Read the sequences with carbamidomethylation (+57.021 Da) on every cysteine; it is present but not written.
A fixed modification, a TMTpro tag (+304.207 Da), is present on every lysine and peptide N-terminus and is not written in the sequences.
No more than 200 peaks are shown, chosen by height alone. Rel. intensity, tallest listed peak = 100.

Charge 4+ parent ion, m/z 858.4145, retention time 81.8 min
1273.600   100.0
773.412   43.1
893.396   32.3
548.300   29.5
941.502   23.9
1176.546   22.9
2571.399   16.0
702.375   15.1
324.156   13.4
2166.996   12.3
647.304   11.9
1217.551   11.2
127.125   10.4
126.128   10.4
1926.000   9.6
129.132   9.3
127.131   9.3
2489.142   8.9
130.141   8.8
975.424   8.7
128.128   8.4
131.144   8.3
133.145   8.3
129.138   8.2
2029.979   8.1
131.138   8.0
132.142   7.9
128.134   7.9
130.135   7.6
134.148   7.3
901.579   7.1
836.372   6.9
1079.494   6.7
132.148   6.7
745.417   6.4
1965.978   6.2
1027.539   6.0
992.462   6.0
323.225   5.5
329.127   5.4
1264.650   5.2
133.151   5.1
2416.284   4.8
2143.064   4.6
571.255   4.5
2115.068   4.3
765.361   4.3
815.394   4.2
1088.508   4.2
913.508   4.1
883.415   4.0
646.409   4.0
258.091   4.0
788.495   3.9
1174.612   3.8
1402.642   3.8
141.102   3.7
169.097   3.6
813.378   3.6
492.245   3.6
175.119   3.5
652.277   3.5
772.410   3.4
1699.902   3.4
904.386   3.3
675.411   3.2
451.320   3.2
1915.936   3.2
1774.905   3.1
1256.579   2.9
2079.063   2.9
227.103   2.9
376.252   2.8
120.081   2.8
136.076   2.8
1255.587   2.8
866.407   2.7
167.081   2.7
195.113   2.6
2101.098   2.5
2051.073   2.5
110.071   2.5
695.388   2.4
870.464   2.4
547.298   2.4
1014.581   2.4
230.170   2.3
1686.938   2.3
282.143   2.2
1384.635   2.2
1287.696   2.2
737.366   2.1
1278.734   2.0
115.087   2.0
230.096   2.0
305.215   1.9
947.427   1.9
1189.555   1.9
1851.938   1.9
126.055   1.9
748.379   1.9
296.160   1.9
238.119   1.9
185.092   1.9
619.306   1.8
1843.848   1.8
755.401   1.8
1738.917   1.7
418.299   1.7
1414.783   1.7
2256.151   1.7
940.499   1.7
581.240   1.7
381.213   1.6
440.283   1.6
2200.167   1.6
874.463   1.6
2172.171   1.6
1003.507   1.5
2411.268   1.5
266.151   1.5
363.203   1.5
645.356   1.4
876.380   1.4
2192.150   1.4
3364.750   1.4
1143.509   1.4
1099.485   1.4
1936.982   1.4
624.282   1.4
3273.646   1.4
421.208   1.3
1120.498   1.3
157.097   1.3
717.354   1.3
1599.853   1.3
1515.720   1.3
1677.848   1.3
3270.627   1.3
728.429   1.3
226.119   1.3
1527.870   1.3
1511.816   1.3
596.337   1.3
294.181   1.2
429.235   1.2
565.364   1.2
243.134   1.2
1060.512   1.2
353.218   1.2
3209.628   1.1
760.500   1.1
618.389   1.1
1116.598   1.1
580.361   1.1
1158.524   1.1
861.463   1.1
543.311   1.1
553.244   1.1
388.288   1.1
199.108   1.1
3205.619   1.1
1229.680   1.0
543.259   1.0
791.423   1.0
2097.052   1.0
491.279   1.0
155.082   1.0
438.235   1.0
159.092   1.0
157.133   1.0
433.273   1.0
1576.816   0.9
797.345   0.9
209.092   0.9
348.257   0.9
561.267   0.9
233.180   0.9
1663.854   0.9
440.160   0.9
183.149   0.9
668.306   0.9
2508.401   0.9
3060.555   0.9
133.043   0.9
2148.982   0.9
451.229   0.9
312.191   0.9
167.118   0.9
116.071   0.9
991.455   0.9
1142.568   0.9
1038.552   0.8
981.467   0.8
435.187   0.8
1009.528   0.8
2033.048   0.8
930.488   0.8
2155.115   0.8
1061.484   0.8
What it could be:
  AGDPGAPAPPEPPEPCALEPPSVGPCQFER	99%
Modified residues: only the fixed ones; Bonds covered: 21 of 29; Protein: Matrix remodeling associated 7 (Mxra7, A0ABK0M2I8); Taxon: Rattus norvegicus; Measured neutral mass: 3429.629 Da; Order not fixed by the main ion series: P10-E11, P12-E14, P15-A17, P25-Q27, F28-E29
Peak labels: 175.119 is y(1), 451.229 is y(3), 226.119 is y(3)++, 836.372 is y(6), 893.396 is y(7), 992.462 is y(8), 1079.494 is y(9), 1176.546 is y(10), 1273.600 is y(11), 1402.642 is y(12), 1515.720 is y(13), 1843.848 is y(16), 2166.996 is y(19), 376.252 is b(1), 433.273 is b(2), 548.300 is b(3), 645.356 is b(4), 702.375 is b(5), 773.412 is b(6), 870.464 is b(7), 941.502 is b(8), 1038.552 is b(9), 1264.650 is b(11), 1061.484 is y(9)-H2O, 1255.587 is y(11)-H2O, 1256.579 is y(11)-NH3, 1384.635 is y(12)-H2O, 2148.982 is y(19)-H2O, 755.401 is b(6)-H2O, 348.257 is a(1), 745.417 is a(6), 913.508 is a(8), 141.102 is int. AP-CO, 155.082 is int. PG, 157.097 is int. VG, 167.081 is int. PS-H2O, 167.118 is int. PP-CO, 169.097 is int. AP, 185.092 is int. PS, 195.113 is int. PP, 199.108 is int. PE-CO, 209.092 is int. PE-H2O, 227.103 is int. PE, 230.096 is int. PC-CO, 243.134 is int. LE, 258.091 is int. PC, 266.151 is int. PAP, 282.143 is int. PPS, 324.156 is int. PPE, 329.127 is int. PCA, 363.203 is int. PAPP, 381.213 is int. PPSV, 421.208 is int. PPEP, 438.235 is int. PPSVG, 492.245 is int. PAPPE, 571.255 is int. PCALE, 581.240 is int. PPEPC, 647.304 is int. PPEPPE, 652.277 is int. PPEPCA, 668.306 is int. PEPCAL, 120.081 is immonium F, 133.043 is immonium C(cam), 305.215 is tag ion, 126.128 is tag reporter, 127.125 is tag reporter, 127.131 is tag reporter, 128.128 is tag reporter, 128.134 is tag reporter, 129.132 is tag reporter, 129.138 is tag reporter, 130.135 is tag reporter, 130.141 is tag reporter, 131.138 is tag reporter, 131.144 is tag reporter, 132.142 is tag reporter, 132.148 is tag reporter, 133.145 is tag reporter, 133.151 is tag reporter, 134.148 is tag reporter

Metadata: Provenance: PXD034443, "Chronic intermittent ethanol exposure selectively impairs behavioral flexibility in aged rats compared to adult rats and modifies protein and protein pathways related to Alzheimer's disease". Species of origin: Rattus norvegicus. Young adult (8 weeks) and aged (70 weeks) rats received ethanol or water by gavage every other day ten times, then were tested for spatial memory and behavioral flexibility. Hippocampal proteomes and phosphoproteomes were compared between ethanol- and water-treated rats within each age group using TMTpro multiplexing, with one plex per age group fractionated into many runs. Sample conditions: material: hippocampus; time: young adult (8 weeks old at start); tmt mix: ethanol gavage and water gavage rats; fraction: 10. The proteins were cleaved with trypsin. Spectra from Q Exactive HF.